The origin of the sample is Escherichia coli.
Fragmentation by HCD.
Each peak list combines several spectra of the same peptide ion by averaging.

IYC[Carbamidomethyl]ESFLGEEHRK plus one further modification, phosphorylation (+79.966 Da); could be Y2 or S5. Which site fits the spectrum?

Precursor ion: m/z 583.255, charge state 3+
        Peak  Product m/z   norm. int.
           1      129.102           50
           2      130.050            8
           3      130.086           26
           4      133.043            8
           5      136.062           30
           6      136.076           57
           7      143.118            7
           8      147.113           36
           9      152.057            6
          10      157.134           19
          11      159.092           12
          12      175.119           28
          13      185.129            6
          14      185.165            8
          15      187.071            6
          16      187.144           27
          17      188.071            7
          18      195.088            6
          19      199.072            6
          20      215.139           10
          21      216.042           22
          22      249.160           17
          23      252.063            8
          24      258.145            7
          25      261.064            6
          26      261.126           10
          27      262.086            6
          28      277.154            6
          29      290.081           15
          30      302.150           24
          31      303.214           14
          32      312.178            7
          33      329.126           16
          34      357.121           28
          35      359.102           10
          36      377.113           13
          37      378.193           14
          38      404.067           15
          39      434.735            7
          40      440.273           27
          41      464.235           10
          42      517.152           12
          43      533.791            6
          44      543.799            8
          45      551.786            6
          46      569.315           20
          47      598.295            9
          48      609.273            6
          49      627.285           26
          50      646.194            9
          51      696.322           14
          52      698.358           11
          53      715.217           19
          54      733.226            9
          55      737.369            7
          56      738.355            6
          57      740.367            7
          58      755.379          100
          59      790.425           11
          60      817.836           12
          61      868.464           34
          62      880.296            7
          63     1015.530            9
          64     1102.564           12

Putting the modification on Y2 matches b2 at 357.121, b3 at 517.152 and y11^2+ at 696.322; putting it on S5 does not. The peptide is IY[Phospho]C[Carbamidomethyl]ESFLGEEHRK; the site is Y2.

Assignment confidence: secure, 99%
Peak annotations:
ion	m/z
y1 +K	147.11
y2 +R	303.21
y3 +H	440.27
y4 +E	569.32
y5 +E	698.36
y6 +G	755.38
y6^2+	378.19
y7 +L	868.46
y7^2+	434.74
y8 +F	1015.53
y9 +S	1102.56
y9^2+	551.79
y11^2+ +C[Carbamidomethyl]E	696.32
y12^2+ +Y[Phospho]	817.84
b2 +IY[Phospho]	357.12
b3 +C[Carbamidomethyl]	517.15
b4 +E	646.19
b5 +S	733.23
b6 +F	880.30
y1-H2O	129.10
y1-NH3	130.09
y6-H2O	737.37
y6-NH3	738.36
b5-H2O	715.22
a2	329.13
internal GE	187.07
internal C[Carbamidomethyl]E-CO	262.09
internal C[Carbamidomethyl]E	290.08
internal C[Carbamidomethyl]ES-H2O	359.10
internal C[Carbamidomethyl]ES	377.11
internal Y[Phospho]C[Carbamidomethyl]	404.07
Imm-C(cam)	133.04
Imm-Y	136.08
Imm-Y(ph)	216.04